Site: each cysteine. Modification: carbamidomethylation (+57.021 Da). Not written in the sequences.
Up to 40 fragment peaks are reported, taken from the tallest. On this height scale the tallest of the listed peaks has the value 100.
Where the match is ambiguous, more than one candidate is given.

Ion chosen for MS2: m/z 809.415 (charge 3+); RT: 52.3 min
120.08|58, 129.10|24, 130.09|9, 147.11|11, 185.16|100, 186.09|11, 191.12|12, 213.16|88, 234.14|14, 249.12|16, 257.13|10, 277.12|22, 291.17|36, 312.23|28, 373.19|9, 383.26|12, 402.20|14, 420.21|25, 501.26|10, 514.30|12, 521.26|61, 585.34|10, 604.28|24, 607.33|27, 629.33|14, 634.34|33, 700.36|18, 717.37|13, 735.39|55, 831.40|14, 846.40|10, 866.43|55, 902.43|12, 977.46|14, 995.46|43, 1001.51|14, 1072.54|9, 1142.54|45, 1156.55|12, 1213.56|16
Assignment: IVVAMAKESVNAAFEMTLTEGSK
Confidence: 0.99
Formula: C105H176N26O35S2
Explained intensity: 83%
Protein match: Enoyl-CoA hydratase, mitochondrial (ECHS1, P30084)
Organism: Homo sapiens
Peak assignments:
ion	m/z
F immonium	120.08
y1-H2O	129.10
y1-NH3	130.09
y1	147.11
a2	185.16
internal-NA	186.09
b2	213.16
y2	234.14
internal-FE-CO	249.12
internal-FE	277.12
y3	291.17
b3	312.23
internal-VAMA	373.19
b4	383.26
y4-H2O	402.20
y4	420.21
b5	514.30
y5	521.26
b6	585.34
b12++	607.33
y6	634.34
y7	735.39
y8	866.43
y9-H2O	977.46
y9	995.46
y10	1142.54
y11	1213.56

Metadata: The sample was sourced from Homo sapiens. Proteins were digested with trypsin. Fragmentation type: HCD.